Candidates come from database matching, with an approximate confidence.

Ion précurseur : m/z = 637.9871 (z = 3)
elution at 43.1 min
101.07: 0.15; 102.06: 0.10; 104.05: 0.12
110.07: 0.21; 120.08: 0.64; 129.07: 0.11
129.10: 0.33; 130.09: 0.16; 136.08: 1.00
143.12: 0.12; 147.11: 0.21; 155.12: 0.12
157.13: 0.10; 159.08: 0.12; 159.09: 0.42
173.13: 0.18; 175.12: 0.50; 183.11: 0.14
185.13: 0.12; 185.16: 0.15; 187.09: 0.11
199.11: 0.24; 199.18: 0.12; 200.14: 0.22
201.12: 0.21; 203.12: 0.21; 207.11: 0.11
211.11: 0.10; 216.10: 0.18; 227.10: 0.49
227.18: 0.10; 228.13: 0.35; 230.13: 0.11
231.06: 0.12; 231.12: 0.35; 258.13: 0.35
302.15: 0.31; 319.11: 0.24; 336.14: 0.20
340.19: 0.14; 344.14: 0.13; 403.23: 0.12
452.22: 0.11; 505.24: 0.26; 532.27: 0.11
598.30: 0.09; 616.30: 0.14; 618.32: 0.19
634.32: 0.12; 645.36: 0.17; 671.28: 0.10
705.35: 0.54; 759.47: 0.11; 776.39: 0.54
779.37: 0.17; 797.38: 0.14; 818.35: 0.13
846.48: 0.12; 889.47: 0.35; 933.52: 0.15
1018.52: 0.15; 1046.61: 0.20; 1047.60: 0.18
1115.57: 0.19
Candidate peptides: {"QVTGTFYPELASLNTDR": 0.99}
Chemical formula: C84H130N22O29; Theoretical neutral mass: 1910.9374 Da; Share of listed intensity explained: 56%; Bonds covered: 10 of 16; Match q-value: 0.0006; Observed mass: 1910.939 Da; Residues whose order the peaks leave open: Q1-V2, T3-F6, N14-D16
Interpreted peaks: 101.07 (a1+), 102.06 (E immonium), 120.08 (F immonium), 136.08 (Y immonium), 157.13 (int LA-CO), 159.08 (int TG), 173.13 (int VT-CO), 175.12 (y1+), 183.11 (int VT-H2O), 185.13 (int LA), 199.11 (int PE-CO), 200.14 (a2+), 201.12 (int VT), 211.11 (b2-NH3+), 216.10 (int NT), 227.10 (int PE), 228.13 (b2+), 340.19 (int PEL), 505.24 (y4+), 616.30 (b6-H2O+), 618.32 (y5+), 634.32 (b6+), 705.35 (y6+), 776.39 (y7+), 779.37 (b7-H2O+), 797.38 (b7+), 889.47 (y8+), 1018.52 (y9+), 1115.57 (y10+)

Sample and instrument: The sample was digested using trypsin. Acquisition instrument: Q Exactive.